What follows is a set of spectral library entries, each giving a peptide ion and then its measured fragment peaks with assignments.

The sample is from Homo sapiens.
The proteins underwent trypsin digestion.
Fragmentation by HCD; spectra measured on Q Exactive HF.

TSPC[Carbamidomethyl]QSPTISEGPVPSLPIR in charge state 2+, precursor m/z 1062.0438
110.072 = 0.071
112.324 = 0.044
126.055 = 0.107
126.489 = 0.045
129.110 = 0.274
138.056 = 0.154
143.796 = 0.049
148.527 = 0.043
168.065 = 0.063
175.119 = 0.196 y1
177.198 = 0.044
178.065 = 0.044
186.077 = 0.068
204.087 = 0.170
230.097 = 0.138 internal-PC[Carbamidomethyl]-CO
258.089 = 0.332 internal-PC[Carbamidomethyl]
274.094 = 0.081
285.162 = 0.044
289.097 = 0.062 internal-C[Carbamidomethyl]Q
295.140 = 0.088
301.733 = 0.099
301.769 = 0.097
385.257 = 0.291 y3
386.149 = 0.353 internal-PC[Carbamidomethyl]Q
402.246 = 0.050
416.834 = 0.069
445.194 = 0.061
445.943 = 0.048
455.172 = 0.144
473.180 = 0.458 internal-SPC[Carbamidomethyl]Q
498.333 = 0.079 y4
574.224 = 0.053 b5
625.243 = 0.060
671.280 = 0.056 internal-PC[Carbamidomethyl]QSPT
682.423 = 1.000 y6
706.287 = 0.059
731.617 = 0.050
756.363 = 0.060
766.365 = 0.077
784.361 = 0.070
878.547 = 0.177 y8
935.571 = 0.449 y9
954.417 = 0.056 b9-H2O
967.996 = 0.184 y18++
972.437 = 0.061 b9
1064.606 = 0.127 y10
1078.571 = 0.071
1151.641 = 0.627 y11
1254.587 = 0.064
1264.713 = 0.085 y12
1265.766 = 0.062
1365.773 = 0.100 y13
1462.822 = 0.884 y14
1549.846 = 0.293 y15
1677.904 = 0.125 y16
1678.879 = 0.061
Match probability: 0.99

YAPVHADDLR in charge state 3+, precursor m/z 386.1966
110.072 = 0.572 imm. H
115.087 = 0.019
116.017 = 0.024
116.071 = 0.028
119.049 = 0.072
120.081 = 0.114
125.108 = 0.060
128.106 = 0.019
129.110 = 0.398
133.043 = 0.085
136.076 = 1.000 imm. Y
138.066 = 0.055
141.102 = 0.031
142.123 = 0.201
143.117 = 0.022
146.137 = 0.033
147.044 = 0.052
152.107 = 0.083
156.077 = 0.052
158.092 = 0.048 y1-NH3
162.022 = 0.050
162.092 = 0.033
166.061 = 0.043
169.097 = 0.050
169.133 = 0.192
171.113 = 0.017
173.128 = 0.255
175.119 = 0.307 y1
179.049 = 0.179
181.109 = 0.038
187.144 = 0.298
192.077 = 0.022
196.145 = 0.030
197.129 = 0.102
201.124 = 0.066
207.113 = 0.353 a2
209.104 = 0.137
209.140 = 0.026
215.139 = 0.124
224.508 = 0.021
235.109 = 0.042 b2
236.070 = 0.086
237.135 = 0.056
251.152 = 0.028
253.093 = 0.085
271.104 = 0.776
271.173 = 0.043 y2-NH3
279.161 = 0.027
283.196 = 0.028
285.165 = 0.018
287.216 = 0.035
288.203 = 0.597 y2
288.240 = 0.023
301.658 = 0.022
311.190 = 0.171
322.187 = 0.049
324.129 = 0.018 internal-HAD
329.684 = 0.020
334.188 = 0.040 internal-PVH
334.677 = 0.024
336.169 = 0.021
359.243 = 0.024
363.680 = 0.177 y6++
377.223 = 0.022
388.263 = 0.057
403.230 = 0.064 y3
405.223 = 0.063 internal-APVH
406.267 = 0.020
413.214 = 0.032 y7++
418.207 = 0.028
423.237 = 0.041
424.275 = 0.083
439.158 = 0.118 internal-HADD
444.228 = 0.281
452.268 = 0.034
456.293 = 0.239
461.742 = 0.034 y8++
484.316 = 0.037
497.328 = 0.033
501.339 = 0.083
505.253 = 0.020
518.259 = 0.041 y4
525.321 = 0.051
531.288 = 0.020
539.306 = 0.018
553.312 = 0.021
557.312 = 0.205
571.321 = 0.059
586.367 = 0.018
589.293 = 0.226 y5
593.339 = 0.021
602.311 = 0.022
635.281 = 0.042 internal-PVHADD
640.353 = 0.034
657.424 = 0.019
658.360 = 0.333
668.344 = 0.062
706.317 = 0.025
726.352 = 0.187 y6
825.429 = 0.049 y7
Match probability: 0.99

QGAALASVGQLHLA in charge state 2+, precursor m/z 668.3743
110.072 = 0.692 imm. H
115.087 = 0.092
120.081 = 0.378
127.087 = 0.075
129.066 = 0.079
129.110 = 1.000
130.066 = 0.111
136.076 = 0.276
143.081 = 0.076
143.118 = 0.147
146.137 = 0.111
149.046 = 0.074
155.081 = 0.075
156.077 = 0.090
158.093 = 0.099 a2
159.091 = 0.379
171.114 = 0.089
171.149 = 0.192
173.129 = 0.095
175.119 = 0.504
183.112 = 0.095
186.088 = 0.160 b2
187.145 = 0.082
188.104 = 0.163
198.088 = 0.119
199.072 = 0.105
199.180 = 0.084
200.104 = 0.120
200.141 = 0.147
201.124 = 0.132
212.104 = 0.106
213.088 = 0.076
216.098 = 0.998
217.134 = 0.290
225.099 = 0.074
228.136 = 0.082
239.115 = 0.094 b3-H2O
240.098 = 0.175 b3-NH3
242.115 = 0.136
242.149 = 0.089
245.129 = 0.097
251.151 = 0.180
255.109 = 0.214
257.124 = 0.309 b3
273.119 = 0.573
283.141 = 0.195
285.163 = 0.080
301.753 = 0.111
310.153 = 0.086 b4-H2O
311.136 = 0.347 b4-NH3
325.188 = 0.103
328.160 = 0.075 b4
340.199 = 0.272 y3
345.142 = 0.114
355.072 = 0.084
358.209 = 0.177
359.028 = 0.351
364.234 = 0.088
368.194 = 0.137
369.182 = 0.074
386.203 = 0.351
387.202 = 0.084
396.224 = 0.181
416.189 = 0.075
424.215 = 0.105 b5-NH3
430.242 = 0.153
442.206 = 0.081
487.263 = 0.350
501.243 = 0.097
549.315 = 0.074
600.348 = 0.103
638.364 = 0.118 y6
648.310 = 0.156
693.360 = 0.085
701.394 = 0.433
735.408 = 0.090
737.419 = 0.103 y7
752.405 = 0.664
755.399 = 0.157 b9
756.415 = 0.107
761.392 = 0.142
797.401 = 0.080
800.393 = 0.105
806.436 = 0.098 y8-H2O
824.456 = 0.134 y8
865.485 = 0.516
883.493 = 0.093
888.536 = 0.129
895.495 = 0.216 y9
896.487 = 0.105
929.443 = 0.080
930.451 = 0.114
931.466 = 0.096
946.471 = 0.198
947.487 = 0.266
978.535 = 0.123 b11-H2O
979.554 = 0.092
1035.579 = 0.090
1036.583 = 0.101
1093.532 = 0.102
Match probability: 0.99

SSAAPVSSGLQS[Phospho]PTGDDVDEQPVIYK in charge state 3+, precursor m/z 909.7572
120.081 = 0.317
129.067 = 0.068
129.103 = 0.146 y1-H2O
130.087 = 0.090 y1-NH3
147.113 = 0.213 y1
157.062 = 0.138 b2-H2O
159.077 = 0.072 internal-SA
169.134 = 0.179 internal-PV-CO
175.072 = 0.111 b2
183.077 = 0.097
187.109 = 0.063 internal-VS
197.129 = 0.208 internal-PV
198.088 = 0.079
204.087 = 0.089
207.114 = 0.128
228.099 = 0.760 b3-H2O
243.110 = 0.082
245.078 = 0.088 internal-DE
246.109 = 1.000 b3
258.109 = 0.062 internal-EQ
265.156 = 0.088
266.150 = 0.097 internal-PVS-H2O
284.161 = 0.114 internal-PVS
289.151 = 0.194 a4
299.136 = 0.079 b4-H2O
302.708 = 0.178
310.177 = 0.774 y2
310.213 = 0.080 internal-PVI
317.147 = 0.534 b4
398.428 = 0.062
414.199 = 0.110 b5
419.734 = 0.062
422.249 = 0.061
422.263 = 0.064
423.261 = 0.273 y3
442.230 = 0.067
495.257 = 0.076 b6-H2O
513.268 = 0.183 b6
541.300 = 0.092 internal-PVSSGL
597.943 = 0.067
619.384 = 0.814 y5
666.288 = 0.065
669.359 = 0.095
687.330 = 0.087 b8
715.354 = 0.097
720.371 = 0.067
738.380 = 0.117
743.838 = 0.061
747.443 = 0.113 y6
788.384 = 0.098 y14++
801.887 = 0.114
802.385 = 0.123
811.883 = 0.091
816.348 = 0.066
816.446 = 0.083
822.894 = 0.144 y15-H3PO4++
823.393 = 0.171 y15-H3PO4++ iso1
837.457 = 0.077
858.926 = 0.158
860.871 = 0.269
861.743 = 0.063
876.485 = 0.211 y7
904.764 = 0.061
957.382 = 0.085
957.489 = 0.071
965.988 = 0.164
985.495 = 0.067 b11
991.514 = 0.463 y8
1015.493 = 0.092 y19-H3PO4++
1022.534 = 0.098
1047.386 = 0.086
1054.516 = 0.094 b12-H3PO4
1059.005 = 0.071 y20-H3PO4++
1059.509 = 0.186
1066.464 = 0.129
1090.576 = 0.112 y9
1091.580 = 0.120 y9 iso1
1131.982 = 0.087
1148.062 = 0.100
1157.067 = 0.232 y22-H3PO4++
1157.511 = 0.091
1157.572 = 0.770
1160.470 = 0.174
1205.605 = 0.144 y10
1206.058 = 0.104 y22++
1206.555 = 0.329
1223.521 = 0.177
1259.532 = 0.153
1320.634 = 0.066 y11
1377.657 = 0.124 y12
1378.659 = 0.132 y12 iso1
1478.701 = 0.095 y13
1575.754 = 0.107 y14
1576.760 = 0.126 y14 iso1
1632.633 = 0.075
1695.755 = 0.077
2081.276 = 0.125
2081.443 = 0.071
2283.183 = 0.066
2372.907 = 0.151
Match probability: 0.99

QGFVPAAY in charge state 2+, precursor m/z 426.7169
110.072 = 0.157
115.087 = 0.059
119.049 = 0.117
120.081 = 0.348 imm. F
122.383 = 0.041
123.044 = 0.117
129.100 = 0.047
129.110 = 0.610
136.076 = 0.941 imm. Y
136.939 = 0.040
139.111 = 0.048
141.102 = 0.122 internal-PA-CO
146.137 = 0.057
147.043 = 0.097
158.093 = 0.052 a2
159.091 = 0.098
165.055 = 0.706
168.078 = 0.045 b2-H2O
169.097 = 0.164 internal-PA
170.060 = 0.074
175.119 = 0.177
182.081 = 1.000 y1
183.149 = 0.088
186.088 = 0.062 b2
191.159 = 0.060
200.138 = 0.062
203.128 = 0.054
203.842 = 0.041
207.112 = 0.041
219.151 = 0.051
222.919 = 0.097
222.945 = 0.096
231.892 = 0.038
240.134 = 0.091 internal-PAA
253.118 = 0.121 y2
270.262 = 0.038
301.741 = 0.069
315.145 = 0.060 b3-H2O
316.128 = 0.040 b3-NH3
333.155 = 0.379 b3
340.195 = 0.044
347.255 = 0.042
359.172 = 0.056
368.194 = 0.103
386.218 = 0.064
387.202 = 0.106
404.236 = 0.047
414.212 = 0.124 b4-H2O
415.202 = 0.070 b4-NH3
417.117 = 0.074
417.179 = 0.055
432.226 = 0.203 b4
444.218 = 0.047
507.268 = 0.146
512.249 = 0.046 b5-NH3
572.298 = 0.086
582.296 = 0.047 b6-H2O
600.322 = 0.054 b6
609.259 = 0.048
624.293 = 0.087
643.335 = 0.135
680.391 = 0.085
756.414 = 0.056
Match probability: 0.98

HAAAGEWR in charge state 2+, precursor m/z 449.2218
110.072 = 1.000 imm. H
112.088 = 0.031 imm. R-NH3
115.087 = 0.045
129.066 = 0.054 internal-AG
129.111 = 0.208
136.087 = 0.053
156.077 = 0.068
158.092 = 0.091 y1-NH3
175.119 = 0.272 y1
181.108 = 0.169 a2
189.731 = 0.032
209.103 = 0.204 b2
222.066 = 0.027
247.646 = 0.028
262.130 = 0.036 b3-H2O
280.140 = 0.043 b3
301.747 = 0.096
326.184 = 0.035
343.210 = 0.202
344.172 = 0.058 y2-NH3
361.029 = 0.078
361.197 = 0.144 y2
363.027 = 0.088
417.065 = 0.042
417.122 = 0.060
419.220 = 0.048
480.270 = 0.065
618.302 = 0.036 y5
626.598 = 0.032
689.337 = 0.234 y6
760.371 = 0.203 y7
767.291 = 0.031
Match probability: 0.99